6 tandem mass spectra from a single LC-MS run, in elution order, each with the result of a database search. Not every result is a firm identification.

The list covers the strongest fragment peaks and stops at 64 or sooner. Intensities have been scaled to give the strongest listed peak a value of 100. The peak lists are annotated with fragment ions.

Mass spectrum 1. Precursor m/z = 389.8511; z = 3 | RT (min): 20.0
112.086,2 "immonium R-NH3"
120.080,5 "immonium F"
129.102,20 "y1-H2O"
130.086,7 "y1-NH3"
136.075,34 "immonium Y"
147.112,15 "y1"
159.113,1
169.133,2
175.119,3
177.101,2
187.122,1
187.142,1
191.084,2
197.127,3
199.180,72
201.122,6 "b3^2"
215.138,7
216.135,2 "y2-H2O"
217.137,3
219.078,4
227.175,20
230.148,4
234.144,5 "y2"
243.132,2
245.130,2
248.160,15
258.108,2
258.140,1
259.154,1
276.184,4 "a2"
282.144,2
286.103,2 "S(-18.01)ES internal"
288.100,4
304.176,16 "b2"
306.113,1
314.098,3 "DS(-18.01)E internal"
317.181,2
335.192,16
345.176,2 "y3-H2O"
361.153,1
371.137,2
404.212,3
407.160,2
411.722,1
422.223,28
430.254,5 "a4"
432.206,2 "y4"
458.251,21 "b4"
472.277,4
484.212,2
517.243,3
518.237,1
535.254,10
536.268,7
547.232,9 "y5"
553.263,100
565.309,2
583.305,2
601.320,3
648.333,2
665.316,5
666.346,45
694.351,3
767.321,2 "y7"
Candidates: {"RFPGYDS(-18.01)ESK": "40%", "RFPGYDSE(-18.01)SK": "25%", "RFPGYD(-18.01)SESK": "25%"}
Same sequence; the site is what is uncertain.
From protein: Large ribosomal subunit protein uL18 (RPL5, P46777)

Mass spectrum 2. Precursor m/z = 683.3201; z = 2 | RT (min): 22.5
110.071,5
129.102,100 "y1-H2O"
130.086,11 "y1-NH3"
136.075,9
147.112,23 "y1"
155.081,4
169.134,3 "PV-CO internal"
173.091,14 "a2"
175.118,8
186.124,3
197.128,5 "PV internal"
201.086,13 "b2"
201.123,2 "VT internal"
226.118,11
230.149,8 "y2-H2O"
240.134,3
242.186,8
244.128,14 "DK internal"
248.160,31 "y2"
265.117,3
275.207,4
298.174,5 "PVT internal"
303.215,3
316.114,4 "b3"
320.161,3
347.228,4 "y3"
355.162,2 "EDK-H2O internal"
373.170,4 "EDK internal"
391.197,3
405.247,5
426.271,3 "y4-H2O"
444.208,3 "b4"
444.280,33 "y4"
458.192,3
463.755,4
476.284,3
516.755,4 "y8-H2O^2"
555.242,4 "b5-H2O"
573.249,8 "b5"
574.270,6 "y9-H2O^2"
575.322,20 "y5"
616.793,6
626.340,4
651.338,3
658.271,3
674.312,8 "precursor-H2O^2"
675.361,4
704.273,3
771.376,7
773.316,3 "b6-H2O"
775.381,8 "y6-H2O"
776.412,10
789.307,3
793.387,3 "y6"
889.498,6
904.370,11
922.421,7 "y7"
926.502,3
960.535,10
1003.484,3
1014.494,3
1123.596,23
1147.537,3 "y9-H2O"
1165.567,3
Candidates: {"AEDKEW(+31.99)MPVTK": "90%"}
From protein: Small ribosomal subunit protein uS5 (RPS2, P15880)

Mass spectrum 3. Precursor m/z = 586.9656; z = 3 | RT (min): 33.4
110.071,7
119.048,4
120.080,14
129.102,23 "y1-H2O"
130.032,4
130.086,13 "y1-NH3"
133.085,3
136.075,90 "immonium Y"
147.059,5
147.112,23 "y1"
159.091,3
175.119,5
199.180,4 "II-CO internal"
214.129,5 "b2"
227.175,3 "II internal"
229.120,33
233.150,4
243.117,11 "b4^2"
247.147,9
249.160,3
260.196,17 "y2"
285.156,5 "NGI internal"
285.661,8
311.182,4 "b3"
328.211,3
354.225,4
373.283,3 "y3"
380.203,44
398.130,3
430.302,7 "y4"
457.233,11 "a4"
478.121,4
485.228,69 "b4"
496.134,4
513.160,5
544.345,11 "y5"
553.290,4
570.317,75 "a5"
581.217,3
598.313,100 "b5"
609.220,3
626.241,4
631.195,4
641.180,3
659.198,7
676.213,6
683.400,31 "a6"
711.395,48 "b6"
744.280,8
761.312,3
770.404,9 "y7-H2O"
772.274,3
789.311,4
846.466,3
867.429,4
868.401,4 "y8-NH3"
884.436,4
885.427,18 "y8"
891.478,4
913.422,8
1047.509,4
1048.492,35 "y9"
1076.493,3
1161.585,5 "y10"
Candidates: {"RGPC[+71.0371]IIYN[-17.0265]EDNGIIK": "40%", "another sequence or form": "60%"}

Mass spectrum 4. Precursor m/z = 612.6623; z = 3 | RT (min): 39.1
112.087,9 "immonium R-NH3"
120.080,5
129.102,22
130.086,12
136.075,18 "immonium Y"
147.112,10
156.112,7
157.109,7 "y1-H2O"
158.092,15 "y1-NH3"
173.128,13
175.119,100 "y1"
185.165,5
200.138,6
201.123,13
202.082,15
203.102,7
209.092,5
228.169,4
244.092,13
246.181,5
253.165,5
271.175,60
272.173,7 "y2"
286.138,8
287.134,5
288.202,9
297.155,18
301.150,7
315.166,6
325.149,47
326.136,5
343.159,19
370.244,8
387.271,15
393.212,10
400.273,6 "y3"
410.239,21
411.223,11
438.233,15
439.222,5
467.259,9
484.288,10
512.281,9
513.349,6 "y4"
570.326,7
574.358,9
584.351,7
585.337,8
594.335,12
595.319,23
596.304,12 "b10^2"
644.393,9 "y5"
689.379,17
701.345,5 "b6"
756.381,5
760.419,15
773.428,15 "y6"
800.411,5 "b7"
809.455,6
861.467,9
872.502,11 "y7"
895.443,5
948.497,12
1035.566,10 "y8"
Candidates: {"NKTVEEVYVEMLKPR via the M+1 peak": "99%"}
From protein: Disks large homolog 5 (DLG5, Q8TDM6)
Probably co-isolated: TTTVNIGSISTADGSALVK, charge 3, m/z 612.33; its peaks: 147.112 is y1 | 203.102 is b2 | 246.181 is y2 | 574.358 is y6 | 689.379 is y7 | 760.419 is y8 | 861.467 is y9 | 948.497 is y10

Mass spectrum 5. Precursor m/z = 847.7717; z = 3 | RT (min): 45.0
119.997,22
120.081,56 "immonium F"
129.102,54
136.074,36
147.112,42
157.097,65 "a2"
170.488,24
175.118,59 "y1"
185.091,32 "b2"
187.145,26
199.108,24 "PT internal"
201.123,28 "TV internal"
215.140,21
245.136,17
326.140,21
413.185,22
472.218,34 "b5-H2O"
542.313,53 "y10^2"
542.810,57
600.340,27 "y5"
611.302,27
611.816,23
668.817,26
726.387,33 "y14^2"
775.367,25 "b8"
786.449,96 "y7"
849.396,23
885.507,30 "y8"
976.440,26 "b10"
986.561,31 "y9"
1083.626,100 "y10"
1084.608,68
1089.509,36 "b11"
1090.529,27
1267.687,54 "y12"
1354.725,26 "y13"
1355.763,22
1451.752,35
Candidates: {"SPFSAVGESNLPSPSPTVSVNPLTR via the M+1 peak": "99%"}
From protein: Histone-lysine N-methyltransferase ASH1L (ASH1L, Q9NR48)

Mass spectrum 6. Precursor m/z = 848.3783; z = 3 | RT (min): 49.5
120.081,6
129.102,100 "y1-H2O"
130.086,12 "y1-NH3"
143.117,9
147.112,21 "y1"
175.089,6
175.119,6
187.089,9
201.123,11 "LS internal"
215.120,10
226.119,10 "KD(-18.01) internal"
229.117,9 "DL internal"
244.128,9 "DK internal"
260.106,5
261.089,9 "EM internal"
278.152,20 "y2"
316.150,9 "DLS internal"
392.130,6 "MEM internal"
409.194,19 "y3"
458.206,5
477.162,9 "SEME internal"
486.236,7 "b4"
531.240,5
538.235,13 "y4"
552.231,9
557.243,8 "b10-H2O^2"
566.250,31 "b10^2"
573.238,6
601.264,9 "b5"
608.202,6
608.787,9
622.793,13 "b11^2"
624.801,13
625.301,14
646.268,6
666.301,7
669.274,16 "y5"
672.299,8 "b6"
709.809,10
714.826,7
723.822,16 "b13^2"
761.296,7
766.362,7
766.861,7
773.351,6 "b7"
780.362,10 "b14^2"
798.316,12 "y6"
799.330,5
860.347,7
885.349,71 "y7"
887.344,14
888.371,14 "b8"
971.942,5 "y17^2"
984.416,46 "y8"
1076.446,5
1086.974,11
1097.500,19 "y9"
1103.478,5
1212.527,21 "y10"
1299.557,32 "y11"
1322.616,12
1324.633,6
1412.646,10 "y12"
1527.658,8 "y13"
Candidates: {"M(+15.99)LKD(-18.01)DATDKDLSDLVSEMEMMK": "55%", "M(+15.99)LKDD(-18.01)ATDKDLSDLVSEMEMMK": "30%", "another sequence or form": "15%"}
Same sequence; the site is what is uncertain.
From protein: Fibroblast growth factor receptor 3 (FGFR3, P22607)

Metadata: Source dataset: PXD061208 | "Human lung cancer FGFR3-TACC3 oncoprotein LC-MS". Organism: Homo sapiens. RIPA lysis, anti-FLAG M2 bead immunoprecipitation, FASP trypsin digestion; nanoLC (C18, 60 min gradient) on Orbitrap Exploris 480 with FAIMS (-40/-60 V), DDA HCD, label-free. Experimental condition: strain: A549; material: cell lysate immunoprecipitate; genotype: FGFR3 overexpression; extract: anti-FLAG immunoprecipitation. The proteins were cleaved with trypsin. Tandem mass spectra were obtained on Orbitrap Exploris 480 by means of HCD fragmentation.